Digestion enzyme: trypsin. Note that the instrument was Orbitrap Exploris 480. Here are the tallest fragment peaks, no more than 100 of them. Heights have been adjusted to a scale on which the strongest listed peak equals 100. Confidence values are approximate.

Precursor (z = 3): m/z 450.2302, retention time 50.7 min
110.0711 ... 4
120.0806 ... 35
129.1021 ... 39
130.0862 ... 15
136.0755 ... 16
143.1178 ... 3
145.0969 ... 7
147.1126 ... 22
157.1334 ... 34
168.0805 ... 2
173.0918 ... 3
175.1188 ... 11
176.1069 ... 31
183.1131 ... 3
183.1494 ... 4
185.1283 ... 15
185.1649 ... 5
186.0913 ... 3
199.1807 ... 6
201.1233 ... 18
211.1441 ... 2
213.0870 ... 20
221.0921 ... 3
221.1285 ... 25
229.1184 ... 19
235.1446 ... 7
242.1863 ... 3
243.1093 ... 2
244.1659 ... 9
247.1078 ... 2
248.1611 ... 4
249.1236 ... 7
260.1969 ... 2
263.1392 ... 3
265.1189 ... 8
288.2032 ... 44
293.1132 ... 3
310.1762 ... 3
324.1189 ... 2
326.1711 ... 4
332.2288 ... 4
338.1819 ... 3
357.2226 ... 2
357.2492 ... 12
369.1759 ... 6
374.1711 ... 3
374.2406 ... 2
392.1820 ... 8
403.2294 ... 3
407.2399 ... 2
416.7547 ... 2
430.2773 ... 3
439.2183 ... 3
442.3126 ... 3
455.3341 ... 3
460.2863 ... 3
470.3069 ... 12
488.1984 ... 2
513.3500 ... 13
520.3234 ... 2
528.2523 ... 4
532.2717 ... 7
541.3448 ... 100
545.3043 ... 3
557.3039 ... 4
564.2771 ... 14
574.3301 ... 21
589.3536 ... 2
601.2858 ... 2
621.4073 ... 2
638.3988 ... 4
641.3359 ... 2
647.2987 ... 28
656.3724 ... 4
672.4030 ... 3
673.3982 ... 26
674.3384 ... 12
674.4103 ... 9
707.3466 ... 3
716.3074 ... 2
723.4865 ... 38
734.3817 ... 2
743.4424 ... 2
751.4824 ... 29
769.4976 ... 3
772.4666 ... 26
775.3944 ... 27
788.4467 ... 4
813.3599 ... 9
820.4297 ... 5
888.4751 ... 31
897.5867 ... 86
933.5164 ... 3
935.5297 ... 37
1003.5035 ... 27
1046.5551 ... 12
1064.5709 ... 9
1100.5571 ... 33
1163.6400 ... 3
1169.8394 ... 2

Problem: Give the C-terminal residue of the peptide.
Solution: Arginine, written R.

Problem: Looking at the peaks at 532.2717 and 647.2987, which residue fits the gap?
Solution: Gap: 115.0270 | Match: aspartate (D) | Residue mass: 115.0269

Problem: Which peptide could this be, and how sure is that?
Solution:
1. FTPDLKDEDIR (prob. 99%)

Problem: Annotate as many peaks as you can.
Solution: 120.0806 Imm-F, 175.1188 y1, 221.1285 a2, 249.1236 b2, 288.2032 y2, 326.1711 internal-PDL, 403.2294 y3, 488.1984 internal-KDED, 532.2717 y4, 647.2987 y5, 775.3944 y6, 888.4751 y7, 1003.5035 y8, 1100.5571 y9
Another precursor seems to contribute: ALVEYVVNQGKK, charge 3, m/z 449.93; its peaks: 147.1126 y1, 185.1283 b2, 332.2288 y3, 460.2863 y4, 574.3301 y5, 673.3982 y6, 772.4666 y7, 935.5297 y8, 1064.5709 y9, 1163.6400 y10